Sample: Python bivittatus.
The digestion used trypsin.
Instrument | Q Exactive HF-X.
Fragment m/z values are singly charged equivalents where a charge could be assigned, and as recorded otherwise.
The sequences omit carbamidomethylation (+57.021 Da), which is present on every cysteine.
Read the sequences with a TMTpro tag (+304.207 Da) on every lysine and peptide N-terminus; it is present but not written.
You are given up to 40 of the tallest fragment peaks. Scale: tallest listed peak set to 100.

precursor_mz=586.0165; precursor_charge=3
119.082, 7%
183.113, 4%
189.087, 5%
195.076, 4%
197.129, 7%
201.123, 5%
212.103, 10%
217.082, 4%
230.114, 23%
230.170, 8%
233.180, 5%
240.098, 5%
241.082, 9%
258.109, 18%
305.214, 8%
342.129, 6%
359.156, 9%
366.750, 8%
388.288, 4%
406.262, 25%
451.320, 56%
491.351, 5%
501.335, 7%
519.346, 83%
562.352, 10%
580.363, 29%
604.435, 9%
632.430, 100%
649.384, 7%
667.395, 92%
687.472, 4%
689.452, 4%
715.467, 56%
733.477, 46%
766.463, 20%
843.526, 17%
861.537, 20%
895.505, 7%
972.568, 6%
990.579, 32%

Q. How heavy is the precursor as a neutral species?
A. 1755.028 Da, from (m/z − 1.00728) × 3.

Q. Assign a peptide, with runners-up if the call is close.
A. TLLTQEVSEK
P(correct): 99%

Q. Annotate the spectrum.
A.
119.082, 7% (unassigned)
183.113, 4% (unassigned)
189.087, 5% (int SE-CO)
195.076, 4% (unassigned)
197.129, 7% (unassigned)
201.123, 5% (unassigned)
212.103, 10% (int TQ-H2O)
217.082, 4% (int SE)
230.114, 23% (int TQ)
230.170, 8% (unassigned)
233.180, 5% (unassigned)
240.098, 5% (int QE-H2O)
241.082, 9% (unassigned)
258.109, 18% (int QE)
305.214, 8% (tag ion)
342.129, 6% (unassigned)
359.156, 9% (int TQE)
366.750, 8% (unassigned)
388.288, 4% (unassigned)
406.262, 25% (b(1))
451.320, 56% (y(1))
491.351, 5% (a(2))
501.335, 7% (b(2)-H2O)
519.346, 83% (b(2))
562.352, 10% (y(2)-H2O)
580.363, 29% (y(2))
604.435, 9% (a(3))
632.430, 100% (b(3))
649.384, 7% (y(3)-H2O)
667.395, 92% (y(3))
687.472, 4% (unassigned)
689.452, 4% (unassigned)
715.467, 56% (b(4)-H2O)
733.477, 46% (b(4))
766.463, 20% (y(4))
843.526, 17% (b(5)-H2O)
861.537, 20% (b(5))
895.505, 7% (y(5))
972.568, 6% (b(6)-H2O)
990.579, 32% (b(6))